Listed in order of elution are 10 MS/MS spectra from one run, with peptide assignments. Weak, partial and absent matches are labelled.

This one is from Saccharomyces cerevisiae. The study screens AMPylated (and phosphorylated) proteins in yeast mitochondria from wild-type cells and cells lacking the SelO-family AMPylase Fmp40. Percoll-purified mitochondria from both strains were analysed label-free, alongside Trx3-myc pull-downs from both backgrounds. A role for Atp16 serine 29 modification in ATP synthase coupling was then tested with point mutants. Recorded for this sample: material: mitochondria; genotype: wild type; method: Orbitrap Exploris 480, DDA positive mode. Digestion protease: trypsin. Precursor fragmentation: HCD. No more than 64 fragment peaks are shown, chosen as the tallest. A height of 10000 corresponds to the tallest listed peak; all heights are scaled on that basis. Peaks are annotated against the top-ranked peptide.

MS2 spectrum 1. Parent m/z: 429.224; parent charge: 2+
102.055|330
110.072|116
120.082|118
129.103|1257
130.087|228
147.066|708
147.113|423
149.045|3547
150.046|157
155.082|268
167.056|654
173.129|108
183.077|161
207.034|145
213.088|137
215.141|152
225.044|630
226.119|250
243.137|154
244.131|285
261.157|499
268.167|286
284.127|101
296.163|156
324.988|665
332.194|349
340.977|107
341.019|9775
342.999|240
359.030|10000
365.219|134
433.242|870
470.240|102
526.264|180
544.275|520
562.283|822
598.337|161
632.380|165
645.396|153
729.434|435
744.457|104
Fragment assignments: 102.055 imm(E) | 129.103 y1-H2O | 130.087 y1-NH3 | 147.113 y1 | 155.082 a2 | 183.077 b2 | 244.131 y2-NH3 | 261.157 y2 | 268.167 a3 | 296.163 b3 | 332.194 y3 | 433.242 y4 | 544.275 y5-H2O | 562.283 y5
Ranked matches:
1. [Gln->pyro-Glu]-QAIETANK (90%)
Formula: C36H60N10O14
Theoretical neutral mass: 856.4290 Da
Protein: Import motor subunit, mitochondrial (SSC1, P0CS90)
Location: 554-561
Protein's organism: Saccharomyces cerevisiae
Measured neutral mass: 856.433 Da

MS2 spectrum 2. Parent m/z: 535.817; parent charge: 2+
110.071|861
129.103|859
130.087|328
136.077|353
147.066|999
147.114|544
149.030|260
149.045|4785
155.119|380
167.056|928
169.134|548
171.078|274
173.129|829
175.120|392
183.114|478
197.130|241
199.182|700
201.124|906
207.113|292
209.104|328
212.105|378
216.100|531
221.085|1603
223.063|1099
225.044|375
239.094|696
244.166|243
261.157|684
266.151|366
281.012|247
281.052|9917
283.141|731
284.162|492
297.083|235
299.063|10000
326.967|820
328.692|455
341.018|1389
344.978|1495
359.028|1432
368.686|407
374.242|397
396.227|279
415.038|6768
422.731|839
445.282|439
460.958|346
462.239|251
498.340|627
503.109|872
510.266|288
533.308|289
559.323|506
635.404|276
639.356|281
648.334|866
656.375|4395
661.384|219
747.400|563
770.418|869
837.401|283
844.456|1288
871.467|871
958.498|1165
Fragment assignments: 175.120 y1 | 199.182 a2 | 422.731 y7++ | 533.308 y4 | 648.334 y5 | 747.400 y6 | 844.456 y7
Ranked matches:
1. LIPVDTEKR (90%)
Formula: C47H83N13O15
Theoretical neutral mass: 1069.6132 Da
Protein: Cytochrome c oxidase assembly protein COX11, mitochondrial (COX11, P19516)
Location: 132-140
Protein's organism: Saccharomyces cerevisiae
Measured neutral mass: 1069.619 Da
Probable second peptide in the scan: LSTNPNALNK (2+), giving 147.114 y1 | 201.124 b2 | 261.157 y2 | 374.242 y3 | 445.282 y4 | 559.323 y5 | 656.375 y6 | 770.418 y7 | 871.467 y8 | 958.498 y9

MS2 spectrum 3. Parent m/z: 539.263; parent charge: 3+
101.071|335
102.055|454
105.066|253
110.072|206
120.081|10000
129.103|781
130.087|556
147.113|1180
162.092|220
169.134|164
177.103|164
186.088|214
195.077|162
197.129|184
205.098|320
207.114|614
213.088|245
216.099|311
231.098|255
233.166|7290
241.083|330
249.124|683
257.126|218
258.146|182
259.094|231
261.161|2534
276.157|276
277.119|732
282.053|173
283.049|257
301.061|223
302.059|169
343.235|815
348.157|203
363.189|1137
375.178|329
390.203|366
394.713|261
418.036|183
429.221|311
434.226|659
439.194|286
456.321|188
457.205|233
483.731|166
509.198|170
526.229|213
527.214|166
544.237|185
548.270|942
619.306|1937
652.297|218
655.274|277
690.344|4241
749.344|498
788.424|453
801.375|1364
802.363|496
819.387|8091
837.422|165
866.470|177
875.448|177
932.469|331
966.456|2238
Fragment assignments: 101.071 imm(Q) | 102.055 imm(E) | 110.072 imm(H) | 120.081 imm(F) | 129.103 y1-H2O | 130.087 y1-NH3 | 147.113 y1 | 207.114 a2 | 343.235 y3 | 456.321 y4 | 866.470 y8
Ranked matches:
1. FSQEEESGHEIPVK (90%)
Formula: C70H106N18O26
Theoretical neutral mass: 1614.7526 Da
Protein: Inner membrane assembly complex subunit 17 (INA17, Q02888)
Location: 89-102
Protein's organism: Saccharomyces cerevisiae
Measured neutral mass: 1614.767 Da

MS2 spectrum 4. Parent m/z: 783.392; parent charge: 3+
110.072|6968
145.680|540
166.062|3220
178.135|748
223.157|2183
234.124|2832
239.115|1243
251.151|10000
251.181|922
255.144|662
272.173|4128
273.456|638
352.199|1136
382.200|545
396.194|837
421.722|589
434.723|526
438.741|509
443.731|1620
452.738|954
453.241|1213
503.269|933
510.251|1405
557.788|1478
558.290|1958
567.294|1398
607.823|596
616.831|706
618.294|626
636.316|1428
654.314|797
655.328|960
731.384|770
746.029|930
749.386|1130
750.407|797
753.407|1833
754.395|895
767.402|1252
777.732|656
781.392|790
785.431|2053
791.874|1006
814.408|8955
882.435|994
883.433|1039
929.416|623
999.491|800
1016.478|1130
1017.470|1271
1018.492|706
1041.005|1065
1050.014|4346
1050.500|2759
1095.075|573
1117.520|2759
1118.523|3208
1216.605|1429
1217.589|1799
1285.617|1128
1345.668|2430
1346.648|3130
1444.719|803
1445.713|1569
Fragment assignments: 110.072 imm(H) | 223.157 a2 | 239.115 int HT | 251.151 b2 | 255.144 y2-NH3 | 272.173 y2 | 352.199 b3 | 443.731 b9-H2O++ | 452.738 b9++ | 557.788 b11-H2O++ | 558.290 b11-H2O++ isotope | 749.386 b8-H2O | 767.402 b8 | 814.408 y7 | 1016.478 y9 | 1041.005 y20-NH3++ | 1117.520 y10 | 1118.523 y10 isotope | 1444.719 y13
Ranked matches:
1. LHTGGISTHVEVTSDPNTTEPR (90%)
Formula: C98H158N30O37
Theoretical neutral mass: 2347.1404 Da
Protein: Presequence protease, mitochondrial (CYM1, P32898)
Location: 612-633
Protein's organism: Saccharomyces cerevisiae
Measured neutral mass: 2347.154 Da

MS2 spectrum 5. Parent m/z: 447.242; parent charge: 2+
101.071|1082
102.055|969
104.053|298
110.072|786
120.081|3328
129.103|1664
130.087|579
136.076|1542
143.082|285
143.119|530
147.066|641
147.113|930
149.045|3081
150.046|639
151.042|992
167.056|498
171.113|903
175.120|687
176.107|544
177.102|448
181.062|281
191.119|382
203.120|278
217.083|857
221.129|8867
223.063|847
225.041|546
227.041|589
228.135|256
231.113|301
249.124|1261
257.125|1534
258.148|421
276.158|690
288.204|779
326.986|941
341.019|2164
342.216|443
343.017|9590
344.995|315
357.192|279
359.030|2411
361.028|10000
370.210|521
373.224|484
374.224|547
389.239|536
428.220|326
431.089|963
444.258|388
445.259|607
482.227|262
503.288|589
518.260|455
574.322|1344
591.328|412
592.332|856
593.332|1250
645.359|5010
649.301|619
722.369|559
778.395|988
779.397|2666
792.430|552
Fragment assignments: 102.055 imm(E) | 120.081 imm(F) | 129.103 y1-H2O | 130.087 y1-NH3 | 147.113 y1 | 221.129 a2 | 231.113 b2-H2O | 249.124 b2 | 257.125 int AAN | 258.148 y2-H2O | 276.158 y2 | 370.210 int AANL | 389.239 y3 | 503.288 y4 | 574.322 y5 | 645.359 y6 | 792.430 y7
Ranked matches:
1. TFAANLEK (99%)
Formula: C40H64N10O13
Theoretical neutral mass: 892.4654 Da
Protein: Rotenone-insensitive NADH-ubiquinone oxidoreductase, mitochondrial (NDI1, P32340)
Location: 207-214
Protein's organism: Saccharomyces cerevisiae
Measured neutral mass: 892.469 Da

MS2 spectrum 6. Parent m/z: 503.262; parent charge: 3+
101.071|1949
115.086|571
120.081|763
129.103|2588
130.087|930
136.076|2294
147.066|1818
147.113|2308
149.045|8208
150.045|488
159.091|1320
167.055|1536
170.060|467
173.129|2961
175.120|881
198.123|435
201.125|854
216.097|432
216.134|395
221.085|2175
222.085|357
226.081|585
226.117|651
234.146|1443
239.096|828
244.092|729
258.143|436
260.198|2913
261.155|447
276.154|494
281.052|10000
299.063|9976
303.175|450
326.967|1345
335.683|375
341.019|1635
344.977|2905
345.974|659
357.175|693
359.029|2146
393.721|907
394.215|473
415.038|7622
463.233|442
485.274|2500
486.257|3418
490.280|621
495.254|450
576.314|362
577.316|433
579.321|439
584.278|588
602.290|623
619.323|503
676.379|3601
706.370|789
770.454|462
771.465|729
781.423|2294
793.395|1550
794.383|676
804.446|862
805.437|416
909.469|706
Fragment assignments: 129.103 y1-H2O | 130.087 y1-NH3 | 147.113 y1 | 159.091 imm(W) | 258.143 y2-H2O | 276.154 y2 | 490.280 y4 | 495.254 y9-H2O++ | 584.278 b5-H2O | 602.290 b5 | 619.323 y5 | 706.370 y6 | 793.395 y7
Ranked matches:
1. WKDATLSSETLEK (90%)
Formula: C66H106N16O24
Theoretical neutral mass: 1506.7566 Da
Protein: Succinate dehydrogenase assembly factor 3, mitochondrial (SDH7, Q04401)
Location: 84-96
Protein's organism: Saccharomyces cerevisiae
Measured neutral mass: 1506.764 Da

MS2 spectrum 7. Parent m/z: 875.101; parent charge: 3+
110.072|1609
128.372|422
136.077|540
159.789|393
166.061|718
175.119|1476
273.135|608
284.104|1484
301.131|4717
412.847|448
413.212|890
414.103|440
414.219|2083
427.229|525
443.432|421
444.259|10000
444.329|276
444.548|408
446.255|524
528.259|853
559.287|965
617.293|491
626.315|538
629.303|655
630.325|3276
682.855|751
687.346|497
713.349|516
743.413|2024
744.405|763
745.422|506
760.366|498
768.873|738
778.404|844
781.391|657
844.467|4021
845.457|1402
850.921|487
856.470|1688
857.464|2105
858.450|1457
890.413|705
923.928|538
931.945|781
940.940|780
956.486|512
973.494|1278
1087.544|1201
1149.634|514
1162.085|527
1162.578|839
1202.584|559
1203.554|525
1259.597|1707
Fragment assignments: 110.072 imm(H) | 136.077 imm(Y) | 175.119 y1 | 273.135 a2 | 301.131 b2 | 414.219 b3 | 427.229 y4-NH3 | 444.259 y4 | 528.259 b4 | 559.287 y5 | 626.315 b10++ | 630.325 y6 | 682.855 b11++ | 743.413 y7 | 760.366 b13-NH3++ | 768.873 b13++ | 778.404 b6 | 844.467 y8 | 890.413 b15++ | 931.945 b16-H2O++ | 940.940 b16++ | 956.486 y9-NH3 | 973.494 y9 | 1087.544 y10 | 1162.085 y21++ | 1162.578 y21++ isotope | 1202.584 y11 | 1259.597 y12
Ranked matches:
1. YHLNIHKDTELGDNETIADPTAR (99%)
Formula: C112H175N33O40
Theoretical neutral mass: 2622.2674 Da
Protein: Mitochondrial zinc maintenance protein 1, mitochondrial (MZM1, Q03429)
Location: 84-106
Protein's organism: Saccharomyces cerevisiae
Measured neutral mass: 2622.281 Da

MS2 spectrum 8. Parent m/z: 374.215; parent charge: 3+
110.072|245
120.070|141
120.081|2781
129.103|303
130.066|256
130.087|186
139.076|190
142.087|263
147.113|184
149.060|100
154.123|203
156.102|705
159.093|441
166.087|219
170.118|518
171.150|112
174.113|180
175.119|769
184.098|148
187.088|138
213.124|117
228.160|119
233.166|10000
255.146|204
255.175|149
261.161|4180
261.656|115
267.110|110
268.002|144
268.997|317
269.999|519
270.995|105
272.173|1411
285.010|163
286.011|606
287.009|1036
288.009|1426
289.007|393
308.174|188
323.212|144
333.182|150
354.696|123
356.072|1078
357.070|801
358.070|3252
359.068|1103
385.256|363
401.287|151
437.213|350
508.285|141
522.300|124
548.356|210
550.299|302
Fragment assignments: 110.072 imm(H) | 159.093 imm(W) | 175.119 y1 | 255.146 y2-NH3 | 272.173 y2 | 308.174 b3 | 385.256 y3 | 437.213 b4 | 550.299 b5
Ranked matches:
1. GLHEIWIPR (90%)
Formula: C53H81N15O12
Theoretical neutral mass: 1119.6189 Da
Protein: Genetic interactor of prohibitins 3, mitochondrial (GEP3, Q08622)
Location: 452-460
Protein's organism: Saccharomyces cerevisiae
Measured neutral mass: 1119.623 Da

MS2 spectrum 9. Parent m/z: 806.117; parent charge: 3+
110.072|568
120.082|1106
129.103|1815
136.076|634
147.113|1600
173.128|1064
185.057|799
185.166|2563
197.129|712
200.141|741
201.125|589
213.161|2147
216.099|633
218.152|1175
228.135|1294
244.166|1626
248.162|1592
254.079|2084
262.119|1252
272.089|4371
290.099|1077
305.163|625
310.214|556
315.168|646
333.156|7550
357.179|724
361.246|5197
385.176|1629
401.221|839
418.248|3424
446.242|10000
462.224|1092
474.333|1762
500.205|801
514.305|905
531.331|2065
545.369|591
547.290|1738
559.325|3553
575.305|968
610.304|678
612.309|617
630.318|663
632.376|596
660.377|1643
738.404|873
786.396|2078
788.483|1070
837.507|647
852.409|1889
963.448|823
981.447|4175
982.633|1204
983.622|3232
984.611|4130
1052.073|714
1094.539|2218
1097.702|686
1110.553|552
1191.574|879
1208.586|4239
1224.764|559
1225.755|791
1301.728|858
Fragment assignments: 120.082 imm(F) | 129.103 y1-H2O | 147.113 y1 | 185.166 a2 | 213.161 b2 | 244.166 y2 | 1052.073 y19++ | 1301.728 y11
Ranked matches:
1. VITPSSTVAMKPM[Oxidation]ELPFIITPK (55%)
2. anything else (45%)
Measured neutral mass: 2415.329 Da

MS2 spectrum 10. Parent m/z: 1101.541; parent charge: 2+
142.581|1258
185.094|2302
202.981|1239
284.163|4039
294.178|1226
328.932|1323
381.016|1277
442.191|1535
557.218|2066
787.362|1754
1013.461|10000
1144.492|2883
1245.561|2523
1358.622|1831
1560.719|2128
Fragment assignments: 185.094 b2-H2O | 284.163 b3-H2O | 294.178 y2 | 442.191 int PESQ | 557.218 int PESQD | 787.362 y6 | 1013.461 y8 | 1144.492 y9 | 1245.561 y10 | 1358.622 y11 | 1560.719 y13
Ranked matches:
1. TTVLNLSDLTMPESQDYFK (90%)
Formula: C97H152N22O34S
Theoretical neutral mass: 2201.0562 Da
Protein: Bis(5'-adenosyl)-triphosphatase (HNT2, P49775)
Location: 44-62
Protein's organism: Saccharomyces cerevisiae
Measured neutral mass: 2201.067 Da